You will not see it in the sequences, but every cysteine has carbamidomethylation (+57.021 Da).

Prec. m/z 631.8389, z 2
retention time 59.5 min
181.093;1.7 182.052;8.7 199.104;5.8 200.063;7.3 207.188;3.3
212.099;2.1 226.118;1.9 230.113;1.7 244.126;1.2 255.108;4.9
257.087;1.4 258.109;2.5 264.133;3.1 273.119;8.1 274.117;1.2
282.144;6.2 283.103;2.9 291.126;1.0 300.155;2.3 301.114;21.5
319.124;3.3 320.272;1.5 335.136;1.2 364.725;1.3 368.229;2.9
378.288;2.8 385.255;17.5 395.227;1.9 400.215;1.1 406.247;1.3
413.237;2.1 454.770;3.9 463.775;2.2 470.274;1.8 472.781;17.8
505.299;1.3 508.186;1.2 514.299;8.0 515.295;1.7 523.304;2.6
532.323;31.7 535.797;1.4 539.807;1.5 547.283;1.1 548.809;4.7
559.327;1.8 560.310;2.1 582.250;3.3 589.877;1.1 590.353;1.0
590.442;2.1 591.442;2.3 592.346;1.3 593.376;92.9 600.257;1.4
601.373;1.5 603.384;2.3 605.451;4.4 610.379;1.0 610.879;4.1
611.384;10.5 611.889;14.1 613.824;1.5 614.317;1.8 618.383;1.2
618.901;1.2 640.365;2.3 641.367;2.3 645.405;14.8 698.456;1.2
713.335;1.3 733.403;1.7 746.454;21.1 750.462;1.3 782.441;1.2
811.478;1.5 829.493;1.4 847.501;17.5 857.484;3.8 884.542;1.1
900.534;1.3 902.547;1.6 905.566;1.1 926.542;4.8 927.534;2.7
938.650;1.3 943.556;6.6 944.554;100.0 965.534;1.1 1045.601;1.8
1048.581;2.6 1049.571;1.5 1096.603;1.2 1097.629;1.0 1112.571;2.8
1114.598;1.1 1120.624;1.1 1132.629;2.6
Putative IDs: {"(carb)-SSTPTTIFPIR": 0.99}
Elemental formula: C56H91N15O18; Monoisotopic mass: 1261.6667 Da; Mass error: -2.7 ppm; Cleavages seen: 8 of 10; Protein match: THO complex subunit 6 (THOC6, Q86W42); Residues the ladder does not order: P9-R11
Fragment annotation: 282.144 internal-TPT-H2O, 291.126 a3, 300.155 internal-TPT, 301.114 b3-H2O, 319.124 b3, 364.725 y6-H2O++, 368.229 y3-NH3, 385.255 y3, 413.237 internal-PTTI, 463.775 y8-H2O++, 472.781 y8++, 514.299 y9-H2O++, 515.295 y4-NH3, 523.304 y9++, 532.323 y4, 560.310 internal-PTTIF, 600.257 b6-H2O, 645.405 y5, 746.454 y6, 829.493 y7-H2O, 847.501 y7, 926.542 y8-H2O, 927.534 y8-NH3, 944.554 y8, 1045.601 y9, 1132.629 y10

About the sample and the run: Sampled organism(s): Homo sapiens. Peptides were generated by digestion with trypsin. Fragmentation technique: HCD.